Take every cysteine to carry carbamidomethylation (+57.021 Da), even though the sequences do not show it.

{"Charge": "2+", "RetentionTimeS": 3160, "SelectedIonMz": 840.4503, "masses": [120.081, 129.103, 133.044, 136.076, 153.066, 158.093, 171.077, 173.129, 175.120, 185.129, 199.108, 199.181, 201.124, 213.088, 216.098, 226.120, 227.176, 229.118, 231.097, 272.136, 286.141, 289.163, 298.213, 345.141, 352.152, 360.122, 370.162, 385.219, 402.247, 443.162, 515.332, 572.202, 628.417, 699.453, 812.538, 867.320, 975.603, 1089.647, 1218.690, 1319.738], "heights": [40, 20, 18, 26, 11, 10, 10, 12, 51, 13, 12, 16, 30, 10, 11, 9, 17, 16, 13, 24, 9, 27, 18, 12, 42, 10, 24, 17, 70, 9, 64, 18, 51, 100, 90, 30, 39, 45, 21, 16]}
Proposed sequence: LSCTENYLALILNR, 99%
Mods: only the fixed ones; Calculated mass: 1678.8712 Da; Mass error: +8.8 ppm; Backbone bonds with an ion: 12 of 13; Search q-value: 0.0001; Protein: Albumin (ALB, Q6WDN9); Residues: 470-483; Species: Cavia porcellus; Observed mass: 1678.886 Da
Peak identities:
133.044: imm(C(cam))
136.076: imm(Y)
158.093: y1-NH3+
173.129: a2+
175.120: y1+
185.129: int. LA
199.181: int. LI-CO
201.124: b2+
213.088: int. TE-H2O
227.176: int. LI
231.097: int. TE
272.136: y2-NH3+
289.163: y2+
298.213: int. LAL
345.141: int. TEN
385.219: y3-NH3+
402.247: y3+
515.332: y4+
628.417: y5+
699.453: y6+
812.538: y7+
975.603: y8+
1089.647: y9+
1218.690: y10+
1319.738: y11+

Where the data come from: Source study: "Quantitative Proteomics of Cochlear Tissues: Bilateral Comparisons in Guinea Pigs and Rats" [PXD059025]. Species listed for the study: Rattus norvegicus and Cavia porcellus. Conditions of this sample: run type: fraction series; material: cochlea (whole tissue); health: healthy; extract: SDS-PAGE in-gel trypsin digest; fraction: gel slice 4. Digestion of the proteins employed trypsin. Instrument: Q Exactive; fragmentation: HCD.